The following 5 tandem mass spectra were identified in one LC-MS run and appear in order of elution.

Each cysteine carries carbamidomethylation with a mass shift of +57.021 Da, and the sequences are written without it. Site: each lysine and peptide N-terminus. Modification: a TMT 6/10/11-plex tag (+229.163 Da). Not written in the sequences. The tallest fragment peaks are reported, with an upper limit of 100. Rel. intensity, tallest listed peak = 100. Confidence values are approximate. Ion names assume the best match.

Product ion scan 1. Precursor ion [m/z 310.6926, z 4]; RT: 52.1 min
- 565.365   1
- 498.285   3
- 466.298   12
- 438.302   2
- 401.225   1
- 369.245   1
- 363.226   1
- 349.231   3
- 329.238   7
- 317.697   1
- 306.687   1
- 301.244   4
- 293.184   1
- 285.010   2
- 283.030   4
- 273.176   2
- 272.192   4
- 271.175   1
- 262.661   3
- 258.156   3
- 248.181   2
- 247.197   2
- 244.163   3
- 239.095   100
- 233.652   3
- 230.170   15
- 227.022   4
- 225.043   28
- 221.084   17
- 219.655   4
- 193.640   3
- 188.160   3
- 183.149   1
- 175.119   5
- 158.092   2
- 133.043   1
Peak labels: y1 at 175.119; b1++ at 193.640; b3++ at 306.687; b4++ at 363.226; y1-NH3 at 158.092; y3-NH3 at 401.225; b2-NH3 at 498.285; tag ion at 230.170
Rank 1: REPLPSRR
How sure: 90%

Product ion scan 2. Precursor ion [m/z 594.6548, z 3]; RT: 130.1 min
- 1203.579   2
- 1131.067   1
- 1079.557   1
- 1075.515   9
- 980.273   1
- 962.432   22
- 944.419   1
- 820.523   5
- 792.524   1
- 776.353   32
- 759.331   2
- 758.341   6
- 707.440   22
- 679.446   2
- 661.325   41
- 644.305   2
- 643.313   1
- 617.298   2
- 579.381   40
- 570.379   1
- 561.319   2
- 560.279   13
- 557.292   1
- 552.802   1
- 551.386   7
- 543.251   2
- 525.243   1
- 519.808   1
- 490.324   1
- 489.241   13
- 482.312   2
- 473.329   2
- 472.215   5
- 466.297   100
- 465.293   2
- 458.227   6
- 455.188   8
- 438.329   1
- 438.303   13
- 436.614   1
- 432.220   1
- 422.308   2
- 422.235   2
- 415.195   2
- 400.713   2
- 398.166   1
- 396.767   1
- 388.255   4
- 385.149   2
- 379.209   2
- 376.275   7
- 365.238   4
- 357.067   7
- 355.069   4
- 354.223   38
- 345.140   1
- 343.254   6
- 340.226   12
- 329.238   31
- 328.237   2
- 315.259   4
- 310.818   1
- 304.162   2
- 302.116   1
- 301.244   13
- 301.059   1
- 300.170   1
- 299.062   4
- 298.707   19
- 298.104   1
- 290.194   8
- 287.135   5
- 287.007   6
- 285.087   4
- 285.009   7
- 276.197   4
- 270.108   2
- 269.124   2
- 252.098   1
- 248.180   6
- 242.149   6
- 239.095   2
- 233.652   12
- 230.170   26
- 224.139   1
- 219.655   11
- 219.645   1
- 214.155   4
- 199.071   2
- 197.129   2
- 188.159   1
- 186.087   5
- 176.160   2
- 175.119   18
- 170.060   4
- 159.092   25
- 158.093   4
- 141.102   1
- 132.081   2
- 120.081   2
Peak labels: y1 at 175.119; y2 at 304.162; y3 at 432.220; y4 at 489.241; y5 at 560.279; y6 at 661.325; y7 at 776.353; y8 at 962.432; y9 at 1075.515; y10 at 1203.579; b1 at 329.238; b2 at 466.297; b2++ at 233.652; b3 at 579.381; b3++ at 290.194; b4 at 707.440; b4++ at 354.223; b5 at 820.523; b7++ at 561.319; y1-NH3 at 158.093; y2-NH3 at 287.135; y3-NH3 at 415.195; y4-NH3 at 472.215; y5-NH3 at 543.251; y6-H2O at 643.313; y6-NH3 at 644.305; y7-H2O at 758.341; y7-NH3 at 759.331; y8-H2O at 944.419; b7-NH3++ at 552.802; a1 at 301.244; a2 at 438.303; a3 at 551.386; a4 at 679.446; a5 at 792.524; internal GQ at 186.087; internal LQ-CO at 214.155; internal LQ at 242.149; internal LW at 300.170; internal WD at 302.116; internal DTAG at 345.140; internal HLQ at 379.209; W immonium at 159.092; tag ion at 230.170
Rank 1: VHLQLWDTAGQER
How sure: 99%

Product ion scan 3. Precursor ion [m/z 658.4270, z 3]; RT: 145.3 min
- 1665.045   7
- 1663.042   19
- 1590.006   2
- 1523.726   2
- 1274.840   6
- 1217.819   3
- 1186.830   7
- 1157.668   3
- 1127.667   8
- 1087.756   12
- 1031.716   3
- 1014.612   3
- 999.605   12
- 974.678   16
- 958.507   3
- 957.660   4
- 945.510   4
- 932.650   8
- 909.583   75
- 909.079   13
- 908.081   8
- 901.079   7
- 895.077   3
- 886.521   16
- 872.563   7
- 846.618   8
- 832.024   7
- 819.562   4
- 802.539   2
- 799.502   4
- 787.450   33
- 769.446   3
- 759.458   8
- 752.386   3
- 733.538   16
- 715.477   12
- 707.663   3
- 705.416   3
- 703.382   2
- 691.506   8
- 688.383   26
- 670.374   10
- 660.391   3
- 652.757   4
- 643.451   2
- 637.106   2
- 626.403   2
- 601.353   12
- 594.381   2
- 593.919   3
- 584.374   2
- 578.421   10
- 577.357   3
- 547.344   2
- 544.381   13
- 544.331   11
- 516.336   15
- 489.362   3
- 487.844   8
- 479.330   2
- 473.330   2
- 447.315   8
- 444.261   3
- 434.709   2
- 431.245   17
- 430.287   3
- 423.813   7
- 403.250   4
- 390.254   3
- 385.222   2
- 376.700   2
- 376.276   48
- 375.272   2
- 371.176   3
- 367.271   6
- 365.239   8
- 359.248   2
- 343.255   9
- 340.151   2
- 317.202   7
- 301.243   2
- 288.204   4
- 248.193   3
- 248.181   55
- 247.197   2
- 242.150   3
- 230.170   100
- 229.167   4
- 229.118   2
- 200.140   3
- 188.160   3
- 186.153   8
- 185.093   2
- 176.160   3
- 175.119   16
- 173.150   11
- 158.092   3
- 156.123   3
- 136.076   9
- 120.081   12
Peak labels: y1 at 376.276; y2 at 733.538; y2++ at 367.271; y3 at 846.618; y3++ at 423.813; y4 at 974.678; y4++ at 487.844; y5 at 1087.756; y5++ at 544.381; y6 at 1186.830; y6++ at 593.919; y7++ at 643.451; y9++ at 715.477; b1 at 317.202; b2 at 431.245; b3 at 544.331; b4 at 601.353; b5 at 688.383; b6 at 787.450; b7 at 886.521; b8 at 999.605; b9 at 1127.667; b11++ at 799.502; y1-NH3 at 359.248; y4-NH3 at 957.660; y4-NH3++ at 479.330; b5-H2O at 670.374; b6-H2O at 769.446; a2 at 403.250; a3 at 516.336; a5 at 660.391; a6 at 759.458; precursor-NH3+++ at 652.757; tag ion at 230.170
Rank 1: SNLGSVVLQLKK
How sure: 99%

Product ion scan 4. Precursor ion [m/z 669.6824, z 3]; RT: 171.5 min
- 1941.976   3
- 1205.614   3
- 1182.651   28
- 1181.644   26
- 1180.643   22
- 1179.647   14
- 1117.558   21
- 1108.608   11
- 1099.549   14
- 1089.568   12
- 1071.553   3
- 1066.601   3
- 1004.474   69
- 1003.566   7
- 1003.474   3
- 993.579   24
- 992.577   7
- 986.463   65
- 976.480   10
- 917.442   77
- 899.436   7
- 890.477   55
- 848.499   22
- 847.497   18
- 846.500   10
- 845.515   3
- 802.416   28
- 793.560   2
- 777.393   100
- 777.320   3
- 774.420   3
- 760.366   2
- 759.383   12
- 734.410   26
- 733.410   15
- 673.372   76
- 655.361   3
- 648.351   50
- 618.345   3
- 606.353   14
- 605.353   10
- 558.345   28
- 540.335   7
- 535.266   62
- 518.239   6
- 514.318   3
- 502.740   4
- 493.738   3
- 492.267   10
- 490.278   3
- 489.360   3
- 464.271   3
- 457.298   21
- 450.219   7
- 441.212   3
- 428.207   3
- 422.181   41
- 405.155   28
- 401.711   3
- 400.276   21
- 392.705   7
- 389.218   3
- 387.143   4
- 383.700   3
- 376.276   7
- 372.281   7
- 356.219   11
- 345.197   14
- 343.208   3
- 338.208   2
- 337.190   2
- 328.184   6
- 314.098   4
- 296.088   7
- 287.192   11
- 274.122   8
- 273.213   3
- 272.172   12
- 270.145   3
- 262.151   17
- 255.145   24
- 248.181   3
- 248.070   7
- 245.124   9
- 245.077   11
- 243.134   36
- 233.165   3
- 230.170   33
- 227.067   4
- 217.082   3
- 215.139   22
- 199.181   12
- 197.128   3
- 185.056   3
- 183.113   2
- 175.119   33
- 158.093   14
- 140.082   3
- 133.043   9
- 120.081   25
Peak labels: y1 at 175.119; y2 at 262.151; y3 at 422.181; y4 at 535.266; y5 at 648.351; y6 at 777.393; y7 at 890.477; y8 at 1003.566; y10 at 1205.614; b1 at 287.192; b2 at 400.276; b3 at 457.298; b4 at 558.345; b5 at 673.372; b6 at 802.416; b7 at 917.442; b8 at 1004.474; b9 at 1117.558; y1-NH3 at 158.093; y2-NH3 at 245.124; y3-NH3 at 405.155; y4-NH3 at 518.239; y6-H2O at 759.383; y6-NH3 at 760.366; b4-H2O at 540.335; b5-H2O at 655.361; b7-H2O at 899.436; b8-H2O at 986.463; b9-H2O at 1099.549; a2 at 372.281; a6 at 774.420; a8 at 976.480; a9 at 1089.568; internal IE-CO at 215.139; internal TD at 217.082; internal DE-H2O at 227.067; internal IE at 243.134; internal DE at 245.077; internal CS at 248.070; internal IC at 274.122; internal LIE-H2O at 338.208; internal LIE at 356.219; C(cam) immonium at 133.043; tag ion at 230.170
Rank 1: GLGTDEDSLIEIICSR
How sure: 99%
Probably mixed in: DFLQLFAPR [z=2] - y2 at 272.172; y3 at 343.208; y4 at 490.278; b2 at 492.267; b3 at 605.353; b4 at 733.410

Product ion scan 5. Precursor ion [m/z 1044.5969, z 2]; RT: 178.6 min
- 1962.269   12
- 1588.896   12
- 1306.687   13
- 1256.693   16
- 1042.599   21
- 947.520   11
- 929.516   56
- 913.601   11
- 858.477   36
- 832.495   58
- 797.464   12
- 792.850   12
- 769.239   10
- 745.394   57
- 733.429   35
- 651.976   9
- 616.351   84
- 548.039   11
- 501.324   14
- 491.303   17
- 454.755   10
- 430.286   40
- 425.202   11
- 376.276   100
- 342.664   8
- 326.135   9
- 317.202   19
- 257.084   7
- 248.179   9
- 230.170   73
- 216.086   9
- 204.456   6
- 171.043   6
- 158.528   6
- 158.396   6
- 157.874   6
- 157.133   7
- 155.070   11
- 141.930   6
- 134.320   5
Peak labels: y1 at 376.276; y2 at 491.303; y4 at 733.429; y5 at 832.495; y6 at 947.520; b1 at 317.202; b2 at 430.286; b3 at 501.324; b4 at 616.351; b5 at 745.394; b6 at 858.477; b7 at 929.516; b8 at 1042.599; b10 at 1256.693; tag ion at 230.170
Rank 1: SLADELALVDVLEDK
How sure: 99%

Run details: The sample is from Homo sapiens. Sample details: material: lung tissue; clinical group: never-smoker lung adenocarcinoma without EGFR or ALK alteration; extract: tryptic peptides, high-pH reversed-phase fraction, global proteome; fraction: 6. Peptides were produced with trypsin as the protease. Fragmentation by HCD; spectra measured on Q Exactive.